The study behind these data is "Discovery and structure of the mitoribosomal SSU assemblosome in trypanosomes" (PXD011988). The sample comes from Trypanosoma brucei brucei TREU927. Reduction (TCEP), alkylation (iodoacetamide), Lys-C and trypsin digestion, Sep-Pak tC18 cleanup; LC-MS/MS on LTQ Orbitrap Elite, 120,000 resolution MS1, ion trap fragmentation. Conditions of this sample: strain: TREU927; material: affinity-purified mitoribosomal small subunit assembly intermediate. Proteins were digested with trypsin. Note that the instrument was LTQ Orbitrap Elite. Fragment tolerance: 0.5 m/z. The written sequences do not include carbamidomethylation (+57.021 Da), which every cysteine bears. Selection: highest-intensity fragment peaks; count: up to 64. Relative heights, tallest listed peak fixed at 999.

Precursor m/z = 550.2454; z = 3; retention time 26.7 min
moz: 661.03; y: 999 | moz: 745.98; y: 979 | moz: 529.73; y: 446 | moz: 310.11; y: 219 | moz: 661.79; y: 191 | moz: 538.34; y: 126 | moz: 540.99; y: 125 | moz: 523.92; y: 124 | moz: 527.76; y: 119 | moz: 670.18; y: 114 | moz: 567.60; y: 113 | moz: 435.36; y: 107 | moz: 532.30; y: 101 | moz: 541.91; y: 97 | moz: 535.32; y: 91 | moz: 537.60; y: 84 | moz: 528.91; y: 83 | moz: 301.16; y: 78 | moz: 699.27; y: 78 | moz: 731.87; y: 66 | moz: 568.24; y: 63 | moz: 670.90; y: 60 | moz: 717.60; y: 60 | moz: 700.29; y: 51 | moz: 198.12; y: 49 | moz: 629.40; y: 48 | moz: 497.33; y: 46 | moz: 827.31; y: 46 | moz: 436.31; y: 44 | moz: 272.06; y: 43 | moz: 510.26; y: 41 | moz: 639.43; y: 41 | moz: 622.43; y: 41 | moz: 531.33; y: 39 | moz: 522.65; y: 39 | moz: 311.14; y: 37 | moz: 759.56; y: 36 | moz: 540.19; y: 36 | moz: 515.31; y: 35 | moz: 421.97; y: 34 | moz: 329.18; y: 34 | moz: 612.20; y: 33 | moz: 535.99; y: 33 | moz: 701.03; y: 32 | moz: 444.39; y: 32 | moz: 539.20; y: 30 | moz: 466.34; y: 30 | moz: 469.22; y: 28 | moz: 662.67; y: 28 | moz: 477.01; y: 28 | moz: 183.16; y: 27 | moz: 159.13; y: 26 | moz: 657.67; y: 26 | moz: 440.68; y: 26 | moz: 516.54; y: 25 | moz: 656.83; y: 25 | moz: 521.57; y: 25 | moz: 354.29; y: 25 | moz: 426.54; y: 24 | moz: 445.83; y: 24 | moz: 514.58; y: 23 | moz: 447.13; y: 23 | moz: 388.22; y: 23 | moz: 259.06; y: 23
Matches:
* GTGLWDEDHVNDYK [high, 99%]
PTMs: none | Precursor mass error: -1.3 ppm | Share of listed intensity explained: 44% | Cleavages seen: 6 of 13 | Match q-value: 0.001 | Source protein: Uncharacterized protein (Tb05.45E22.420, Q57Z37) | Location: 18-31 | Protein's organism: Trypanosoma brucei | Precursor neutral mass: 1647.714 Da | Residues the ladder does not order: G1-T2, G3-L4, D8-D12, Y13-K14
Peak labels: 198.12: b3-H2O; 310.11: y2; 329.18: b4; 445.83: y7++; 510.26: y8++; 515.31: b5; 567.60: y9++; 661.03: y10++; 670.18: b12++; 745.98: y12++